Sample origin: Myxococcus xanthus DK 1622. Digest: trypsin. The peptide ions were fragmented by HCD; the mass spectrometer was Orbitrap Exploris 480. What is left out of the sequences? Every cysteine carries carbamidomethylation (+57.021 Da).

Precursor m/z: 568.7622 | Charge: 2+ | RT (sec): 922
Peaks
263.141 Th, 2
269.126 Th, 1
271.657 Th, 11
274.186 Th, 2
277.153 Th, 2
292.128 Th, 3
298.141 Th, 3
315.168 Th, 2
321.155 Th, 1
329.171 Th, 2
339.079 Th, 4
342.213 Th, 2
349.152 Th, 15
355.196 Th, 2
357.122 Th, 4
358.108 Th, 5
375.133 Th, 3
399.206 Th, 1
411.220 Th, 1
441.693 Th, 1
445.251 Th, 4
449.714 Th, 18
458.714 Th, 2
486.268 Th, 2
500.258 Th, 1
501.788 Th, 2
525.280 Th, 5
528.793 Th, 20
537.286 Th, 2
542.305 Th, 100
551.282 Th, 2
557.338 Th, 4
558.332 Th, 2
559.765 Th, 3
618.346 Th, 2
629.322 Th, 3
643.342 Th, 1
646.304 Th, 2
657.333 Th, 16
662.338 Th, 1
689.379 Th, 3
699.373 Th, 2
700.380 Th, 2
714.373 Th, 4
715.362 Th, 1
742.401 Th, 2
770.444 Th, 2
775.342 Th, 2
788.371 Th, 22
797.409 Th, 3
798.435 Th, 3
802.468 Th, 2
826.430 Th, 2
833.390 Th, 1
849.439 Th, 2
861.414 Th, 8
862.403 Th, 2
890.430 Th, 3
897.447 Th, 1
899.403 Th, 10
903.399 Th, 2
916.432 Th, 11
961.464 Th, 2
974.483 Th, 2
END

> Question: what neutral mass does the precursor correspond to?
From (m/z − 1.00728) × 2 we get 1135.510 Da.

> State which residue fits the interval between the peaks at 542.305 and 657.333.
The match is aspartate (D): gap 115.028, residue mass 115.027.

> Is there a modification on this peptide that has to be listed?
No.

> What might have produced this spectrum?
GYQMDPGNVR (confident)

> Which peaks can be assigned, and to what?
y5-NH3++ 263.141
internal-PGN 269.126
y5++ 271.657
y2 274.186
internal-YQ 292.128
a3 321.155
y6++ 329.171
b3 349.152
internal-QMD 375.133
y4 445.251
y8-H2O++ 449.714
y8++ 458.714
y5-NH3 525.280
y5 542.305
precursor-H2O++ 559.765
y6 657.333
y7 788.371
y8-NH3 899.403
y8 916.432

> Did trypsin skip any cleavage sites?
Missed sites: 0.

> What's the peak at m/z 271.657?
Peak m/z 271.657 -> y5++: the last 5 residues (PGNVR), charge 2+.